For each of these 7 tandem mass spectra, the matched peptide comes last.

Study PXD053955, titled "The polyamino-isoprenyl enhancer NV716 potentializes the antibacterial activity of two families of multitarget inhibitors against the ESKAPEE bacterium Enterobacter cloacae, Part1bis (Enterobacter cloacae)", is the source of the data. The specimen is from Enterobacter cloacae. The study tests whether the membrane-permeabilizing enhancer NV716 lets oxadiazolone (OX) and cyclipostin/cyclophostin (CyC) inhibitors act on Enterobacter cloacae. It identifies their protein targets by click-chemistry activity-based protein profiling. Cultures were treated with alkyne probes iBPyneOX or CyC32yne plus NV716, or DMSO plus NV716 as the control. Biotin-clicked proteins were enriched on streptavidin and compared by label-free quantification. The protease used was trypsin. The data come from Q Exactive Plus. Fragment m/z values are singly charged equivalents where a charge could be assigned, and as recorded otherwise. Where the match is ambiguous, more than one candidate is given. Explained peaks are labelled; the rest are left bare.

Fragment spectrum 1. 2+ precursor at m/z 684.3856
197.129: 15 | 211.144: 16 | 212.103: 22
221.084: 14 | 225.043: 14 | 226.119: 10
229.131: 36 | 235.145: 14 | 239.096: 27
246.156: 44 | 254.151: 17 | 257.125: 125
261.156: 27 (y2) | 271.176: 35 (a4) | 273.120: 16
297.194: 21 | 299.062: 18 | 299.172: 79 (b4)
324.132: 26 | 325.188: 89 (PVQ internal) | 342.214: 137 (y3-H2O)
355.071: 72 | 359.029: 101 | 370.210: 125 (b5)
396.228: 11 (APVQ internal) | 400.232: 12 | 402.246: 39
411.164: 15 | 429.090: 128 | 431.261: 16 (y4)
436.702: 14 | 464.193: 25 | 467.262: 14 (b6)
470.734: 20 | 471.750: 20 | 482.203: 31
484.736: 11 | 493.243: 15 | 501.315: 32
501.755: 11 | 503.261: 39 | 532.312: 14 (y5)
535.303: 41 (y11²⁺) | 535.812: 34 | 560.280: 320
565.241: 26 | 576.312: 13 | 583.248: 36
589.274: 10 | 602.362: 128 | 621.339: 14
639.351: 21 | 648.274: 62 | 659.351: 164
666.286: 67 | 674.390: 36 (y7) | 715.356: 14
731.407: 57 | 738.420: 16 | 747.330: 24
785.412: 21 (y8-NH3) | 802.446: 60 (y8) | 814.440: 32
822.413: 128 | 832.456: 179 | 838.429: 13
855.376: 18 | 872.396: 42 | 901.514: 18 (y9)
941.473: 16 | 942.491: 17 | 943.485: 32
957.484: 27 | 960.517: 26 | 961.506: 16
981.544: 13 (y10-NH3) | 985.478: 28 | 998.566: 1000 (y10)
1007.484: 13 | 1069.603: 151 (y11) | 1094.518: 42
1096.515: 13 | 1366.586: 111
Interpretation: GGALAPVQAATAVNK
Posterior probability: 99%
Other contenders: none

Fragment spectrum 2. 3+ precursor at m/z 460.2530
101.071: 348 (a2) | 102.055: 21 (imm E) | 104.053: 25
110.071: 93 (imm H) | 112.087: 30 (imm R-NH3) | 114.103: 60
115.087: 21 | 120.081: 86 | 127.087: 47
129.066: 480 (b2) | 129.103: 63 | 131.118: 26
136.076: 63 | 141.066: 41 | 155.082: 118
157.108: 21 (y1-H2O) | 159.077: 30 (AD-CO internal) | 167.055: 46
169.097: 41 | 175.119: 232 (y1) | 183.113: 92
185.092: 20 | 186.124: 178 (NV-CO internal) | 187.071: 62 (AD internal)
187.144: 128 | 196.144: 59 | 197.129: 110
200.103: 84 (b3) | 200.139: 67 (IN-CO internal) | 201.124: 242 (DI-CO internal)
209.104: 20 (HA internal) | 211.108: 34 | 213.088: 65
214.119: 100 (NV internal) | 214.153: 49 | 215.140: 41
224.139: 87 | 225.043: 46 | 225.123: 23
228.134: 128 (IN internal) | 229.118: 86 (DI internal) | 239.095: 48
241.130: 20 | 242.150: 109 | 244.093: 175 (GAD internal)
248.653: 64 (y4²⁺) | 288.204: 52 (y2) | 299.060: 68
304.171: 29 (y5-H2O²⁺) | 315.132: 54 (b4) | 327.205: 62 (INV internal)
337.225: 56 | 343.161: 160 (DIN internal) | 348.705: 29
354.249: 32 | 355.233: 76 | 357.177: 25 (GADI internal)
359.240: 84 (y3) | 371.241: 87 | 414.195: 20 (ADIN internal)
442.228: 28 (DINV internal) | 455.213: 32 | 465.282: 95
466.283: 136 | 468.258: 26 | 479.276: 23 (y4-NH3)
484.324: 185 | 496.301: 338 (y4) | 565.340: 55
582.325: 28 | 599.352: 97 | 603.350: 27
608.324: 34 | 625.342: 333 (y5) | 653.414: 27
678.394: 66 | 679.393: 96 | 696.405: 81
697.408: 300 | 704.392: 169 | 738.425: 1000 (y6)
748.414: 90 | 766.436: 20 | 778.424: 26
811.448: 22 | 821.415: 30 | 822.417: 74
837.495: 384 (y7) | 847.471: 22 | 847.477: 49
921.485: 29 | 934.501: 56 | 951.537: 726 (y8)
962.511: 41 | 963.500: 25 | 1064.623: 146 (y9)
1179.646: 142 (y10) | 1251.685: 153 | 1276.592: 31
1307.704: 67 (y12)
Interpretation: AGADINVLEHALR
Posterior probability: 99%
Other contenders: none

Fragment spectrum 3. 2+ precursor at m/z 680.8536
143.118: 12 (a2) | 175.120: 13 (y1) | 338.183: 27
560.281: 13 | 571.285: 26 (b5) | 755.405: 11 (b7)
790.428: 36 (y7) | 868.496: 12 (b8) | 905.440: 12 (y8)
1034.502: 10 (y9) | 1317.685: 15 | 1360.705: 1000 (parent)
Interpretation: AVREDAIIC(+57.02)TGR
Posterior probability: 90%
Other contenders: none

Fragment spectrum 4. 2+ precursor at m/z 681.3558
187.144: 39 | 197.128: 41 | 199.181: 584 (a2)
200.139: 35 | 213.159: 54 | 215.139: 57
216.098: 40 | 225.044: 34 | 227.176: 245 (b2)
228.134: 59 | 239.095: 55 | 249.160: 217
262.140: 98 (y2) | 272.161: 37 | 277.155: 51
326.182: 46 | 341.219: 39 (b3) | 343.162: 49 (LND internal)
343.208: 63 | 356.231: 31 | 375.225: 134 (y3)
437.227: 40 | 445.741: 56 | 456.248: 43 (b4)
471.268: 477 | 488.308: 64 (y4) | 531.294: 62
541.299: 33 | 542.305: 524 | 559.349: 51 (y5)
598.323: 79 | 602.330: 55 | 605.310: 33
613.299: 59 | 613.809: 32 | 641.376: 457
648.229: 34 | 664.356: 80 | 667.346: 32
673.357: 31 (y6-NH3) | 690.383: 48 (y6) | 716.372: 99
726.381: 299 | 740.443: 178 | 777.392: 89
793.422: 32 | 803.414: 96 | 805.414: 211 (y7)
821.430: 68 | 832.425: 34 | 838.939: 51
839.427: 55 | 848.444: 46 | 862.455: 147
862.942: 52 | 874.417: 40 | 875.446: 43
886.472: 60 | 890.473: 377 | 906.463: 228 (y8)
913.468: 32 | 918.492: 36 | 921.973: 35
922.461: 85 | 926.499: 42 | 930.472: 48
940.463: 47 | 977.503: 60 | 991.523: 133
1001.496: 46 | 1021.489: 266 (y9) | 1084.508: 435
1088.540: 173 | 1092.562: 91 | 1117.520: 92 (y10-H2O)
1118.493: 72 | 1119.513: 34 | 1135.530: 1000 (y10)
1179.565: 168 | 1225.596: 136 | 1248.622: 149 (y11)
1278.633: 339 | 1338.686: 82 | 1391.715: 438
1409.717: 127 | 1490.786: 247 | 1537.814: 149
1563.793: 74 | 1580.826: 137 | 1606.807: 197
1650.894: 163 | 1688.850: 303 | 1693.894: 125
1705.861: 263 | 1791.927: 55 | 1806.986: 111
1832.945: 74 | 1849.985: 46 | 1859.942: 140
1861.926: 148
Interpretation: LLNDTDMAIIDK
Posterior probability: 99%
Other contenders: none

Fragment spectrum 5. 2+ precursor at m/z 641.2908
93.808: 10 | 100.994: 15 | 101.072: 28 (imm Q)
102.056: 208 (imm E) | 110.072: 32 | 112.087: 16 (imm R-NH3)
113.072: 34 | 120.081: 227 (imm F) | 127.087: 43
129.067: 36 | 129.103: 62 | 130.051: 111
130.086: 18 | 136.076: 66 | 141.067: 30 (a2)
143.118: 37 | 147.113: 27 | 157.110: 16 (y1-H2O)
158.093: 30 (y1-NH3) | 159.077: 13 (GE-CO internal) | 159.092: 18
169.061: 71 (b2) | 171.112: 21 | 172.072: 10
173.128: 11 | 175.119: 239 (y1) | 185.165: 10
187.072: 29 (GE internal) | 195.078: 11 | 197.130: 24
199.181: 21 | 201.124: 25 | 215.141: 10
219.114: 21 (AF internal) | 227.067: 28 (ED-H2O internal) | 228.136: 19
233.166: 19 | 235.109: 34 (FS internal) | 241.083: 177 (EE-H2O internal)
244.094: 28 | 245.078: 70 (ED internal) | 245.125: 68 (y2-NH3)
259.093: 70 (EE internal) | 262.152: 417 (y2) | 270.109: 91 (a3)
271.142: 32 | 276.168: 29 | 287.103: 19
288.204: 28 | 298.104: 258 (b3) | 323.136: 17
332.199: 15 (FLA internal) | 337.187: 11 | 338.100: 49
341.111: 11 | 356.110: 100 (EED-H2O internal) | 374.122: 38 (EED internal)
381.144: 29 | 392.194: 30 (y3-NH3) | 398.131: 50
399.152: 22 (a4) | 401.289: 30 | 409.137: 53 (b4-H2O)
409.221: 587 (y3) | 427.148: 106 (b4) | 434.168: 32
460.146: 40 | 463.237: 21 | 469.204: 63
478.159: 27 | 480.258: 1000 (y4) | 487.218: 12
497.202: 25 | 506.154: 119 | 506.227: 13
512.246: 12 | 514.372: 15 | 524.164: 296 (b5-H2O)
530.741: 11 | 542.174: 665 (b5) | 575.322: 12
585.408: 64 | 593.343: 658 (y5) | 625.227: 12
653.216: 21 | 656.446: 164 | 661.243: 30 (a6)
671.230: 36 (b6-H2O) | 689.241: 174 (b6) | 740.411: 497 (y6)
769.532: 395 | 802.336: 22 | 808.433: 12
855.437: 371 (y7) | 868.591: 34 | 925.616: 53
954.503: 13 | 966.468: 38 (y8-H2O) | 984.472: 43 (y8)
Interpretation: (-17.03)-QGEEDFLAFSR
Posterior probability: 99%
Other contenders: none

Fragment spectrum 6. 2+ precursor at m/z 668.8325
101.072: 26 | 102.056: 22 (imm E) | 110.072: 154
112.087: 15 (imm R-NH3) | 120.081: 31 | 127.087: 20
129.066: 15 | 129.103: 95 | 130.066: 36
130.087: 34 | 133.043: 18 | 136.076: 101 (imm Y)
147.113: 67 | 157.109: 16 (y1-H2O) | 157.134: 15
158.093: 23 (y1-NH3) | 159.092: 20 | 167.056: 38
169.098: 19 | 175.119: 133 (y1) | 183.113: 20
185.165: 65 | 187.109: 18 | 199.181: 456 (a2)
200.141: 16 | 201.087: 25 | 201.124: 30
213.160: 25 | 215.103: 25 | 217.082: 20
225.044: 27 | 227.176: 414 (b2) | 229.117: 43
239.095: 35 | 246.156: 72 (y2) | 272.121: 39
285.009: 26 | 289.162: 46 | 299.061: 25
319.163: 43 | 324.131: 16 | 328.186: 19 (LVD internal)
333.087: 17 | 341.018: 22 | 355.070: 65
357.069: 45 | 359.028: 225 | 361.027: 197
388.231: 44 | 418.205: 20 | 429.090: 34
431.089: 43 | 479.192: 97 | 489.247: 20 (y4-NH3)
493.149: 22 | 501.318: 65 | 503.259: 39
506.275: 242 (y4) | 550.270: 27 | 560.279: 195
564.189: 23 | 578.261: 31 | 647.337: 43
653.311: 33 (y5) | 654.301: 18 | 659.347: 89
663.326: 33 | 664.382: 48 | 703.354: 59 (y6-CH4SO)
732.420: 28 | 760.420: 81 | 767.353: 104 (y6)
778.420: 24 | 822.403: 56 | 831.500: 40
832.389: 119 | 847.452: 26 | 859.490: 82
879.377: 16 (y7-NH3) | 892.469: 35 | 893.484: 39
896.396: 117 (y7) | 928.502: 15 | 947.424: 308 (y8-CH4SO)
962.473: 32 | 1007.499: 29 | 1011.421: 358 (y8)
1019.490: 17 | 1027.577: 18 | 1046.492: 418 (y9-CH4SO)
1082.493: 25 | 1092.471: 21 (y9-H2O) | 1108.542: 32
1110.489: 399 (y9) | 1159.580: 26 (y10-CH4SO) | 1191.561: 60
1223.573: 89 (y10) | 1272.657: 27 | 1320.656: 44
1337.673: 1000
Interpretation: ILVDENM(+15.99)PYAR
Posterior probability: 99%
Other contenders: none

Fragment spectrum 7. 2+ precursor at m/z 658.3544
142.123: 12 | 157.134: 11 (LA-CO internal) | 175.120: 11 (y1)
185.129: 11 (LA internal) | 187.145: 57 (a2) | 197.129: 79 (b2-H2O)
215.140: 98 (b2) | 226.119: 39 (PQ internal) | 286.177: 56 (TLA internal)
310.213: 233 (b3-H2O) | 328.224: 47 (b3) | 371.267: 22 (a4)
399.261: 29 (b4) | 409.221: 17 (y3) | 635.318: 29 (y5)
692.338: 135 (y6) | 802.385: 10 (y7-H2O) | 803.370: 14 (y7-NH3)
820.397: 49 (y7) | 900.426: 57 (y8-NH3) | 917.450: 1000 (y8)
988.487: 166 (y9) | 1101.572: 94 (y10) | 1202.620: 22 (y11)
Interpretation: ITLAPQGPEFSR
Posterior probability: 99%
Other contenders: none